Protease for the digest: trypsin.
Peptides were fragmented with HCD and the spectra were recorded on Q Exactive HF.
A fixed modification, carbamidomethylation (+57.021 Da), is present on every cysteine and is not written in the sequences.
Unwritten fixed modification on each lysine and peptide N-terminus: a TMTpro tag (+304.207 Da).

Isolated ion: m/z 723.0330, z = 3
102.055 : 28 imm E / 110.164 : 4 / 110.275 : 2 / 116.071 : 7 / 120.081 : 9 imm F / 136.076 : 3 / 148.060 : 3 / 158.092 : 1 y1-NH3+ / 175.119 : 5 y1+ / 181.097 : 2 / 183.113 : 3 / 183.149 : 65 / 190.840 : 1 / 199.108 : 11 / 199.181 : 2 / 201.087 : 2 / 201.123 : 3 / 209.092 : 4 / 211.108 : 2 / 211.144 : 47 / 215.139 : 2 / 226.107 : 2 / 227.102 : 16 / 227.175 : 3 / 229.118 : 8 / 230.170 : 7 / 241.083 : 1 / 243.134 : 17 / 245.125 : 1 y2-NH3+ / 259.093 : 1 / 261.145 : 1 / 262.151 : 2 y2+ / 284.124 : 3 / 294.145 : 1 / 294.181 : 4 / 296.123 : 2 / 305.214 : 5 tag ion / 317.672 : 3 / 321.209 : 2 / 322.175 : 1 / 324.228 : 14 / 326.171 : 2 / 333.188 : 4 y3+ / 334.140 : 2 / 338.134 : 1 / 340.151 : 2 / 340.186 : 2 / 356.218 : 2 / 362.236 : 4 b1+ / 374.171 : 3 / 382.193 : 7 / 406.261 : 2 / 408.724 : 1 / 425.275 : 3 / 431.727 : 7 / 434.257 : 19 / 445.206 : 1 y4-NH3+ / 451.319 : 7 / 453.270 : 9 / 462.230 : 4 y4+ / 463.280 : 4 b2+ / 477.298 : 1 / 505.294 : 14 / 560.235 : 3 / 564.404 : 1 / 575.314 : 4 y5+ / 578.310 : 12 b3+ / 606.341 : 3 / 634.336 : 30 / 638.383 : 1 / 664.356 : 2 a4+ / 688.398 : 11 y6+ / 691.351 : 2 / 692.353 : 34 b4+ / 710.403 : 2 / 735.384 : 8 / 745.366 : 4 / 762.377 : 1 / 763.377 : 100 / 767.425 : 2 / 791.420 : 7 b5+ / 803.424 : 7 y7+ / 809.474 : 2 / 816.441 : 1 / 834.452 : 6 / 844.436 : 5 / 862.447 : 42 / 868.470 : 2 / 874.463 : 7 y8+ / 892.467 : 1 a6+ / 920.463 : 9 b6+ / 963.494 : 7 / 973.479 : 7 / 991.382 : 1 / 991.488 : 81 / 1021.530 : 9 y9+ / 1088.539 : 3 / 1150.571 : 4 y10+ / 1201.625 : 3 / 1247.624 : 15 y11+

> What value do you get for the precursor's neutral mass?
With 1.00728 as the proton mass, (m/z − 1.00728) × 3 = 2166.077 Da.

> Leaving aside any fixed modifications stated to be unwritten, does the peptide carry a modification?
Negative.

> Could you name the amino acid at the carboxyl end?
Arginine, written R.

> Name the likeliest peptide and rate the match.
GTDNVEPEFADLLEASR (secure, 99%)

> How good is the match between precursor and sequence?
The m/z should be 723.0328 in theory, so the error is +0.3 ppm.

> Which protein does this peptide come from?
Sugar transport protein 13 (STP13, Q94AZ2), residues 248 to 264.

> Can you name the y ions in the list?
y1, y2, y3, y4, y5, y6, y7, y8, y9, y10 and y11.

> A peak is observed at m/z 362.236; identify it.
m/z 362.236, ion b1+, the first residue (G), charge 1+.